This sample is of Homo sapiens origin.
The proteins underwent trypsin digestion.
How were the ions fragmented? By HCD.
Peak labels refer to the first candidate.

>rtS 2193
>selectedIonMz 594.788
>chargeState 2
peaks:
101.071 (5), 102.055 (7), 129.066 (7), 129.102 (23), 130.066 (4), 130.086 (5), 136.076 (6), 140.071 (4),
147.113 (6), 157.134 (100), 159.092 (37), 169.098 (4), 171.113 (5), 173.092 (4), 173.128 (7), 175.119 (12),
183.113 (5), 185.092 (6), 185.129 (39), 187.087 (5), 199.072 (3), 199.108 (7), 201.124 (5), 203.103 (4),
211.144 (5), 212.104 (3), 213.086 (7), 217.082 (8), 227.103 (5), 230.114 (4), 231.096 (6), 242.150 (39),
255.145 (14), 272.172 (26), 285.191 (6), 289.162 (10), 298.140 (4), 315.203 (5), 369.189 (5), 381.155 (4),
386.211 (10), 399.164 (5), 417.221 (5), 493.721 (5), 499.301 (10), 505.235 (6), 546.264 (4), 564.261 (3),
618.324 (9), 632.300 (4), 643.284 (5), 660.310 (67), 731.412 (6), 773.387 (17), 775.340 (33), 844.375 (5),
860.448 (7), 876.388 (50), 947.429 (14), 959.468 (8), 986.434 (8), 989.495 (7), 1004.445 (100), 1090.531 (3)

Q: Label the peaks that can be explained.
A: 175.119 (y1); 272.172 (y2); 660.310 (y5); 775.340 (y6); 876.388 (y7); 947.429 (y8); 1004.445 (y9); 185.129 (b2); 242.150 (b3); 255.145 (y2-NH3); 369.189 (y3-H2O); 643.284 (y5-NH3); 986.434 (y9-H2O); 493.721 (y9-H2O++); 157.134 (a2); 101.071 (internal-GA-CO); 129.066 (internal-GA); 171.113 (internal-LG); 173.092 (internal-AT); 185.092 (internal-N[+0.9840]P-CO); 199.072 (internal-TD-H2O); 212.104 (internal-GAT-H2O); 213.086 (internal-N[+0.9840]P); 217.082 (internal-TD); 230.114 (internal-GAT)

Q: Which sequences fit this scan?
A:
1) ALGATDC[+57.0215]LN[+0.9840]PR (prob. 0.99)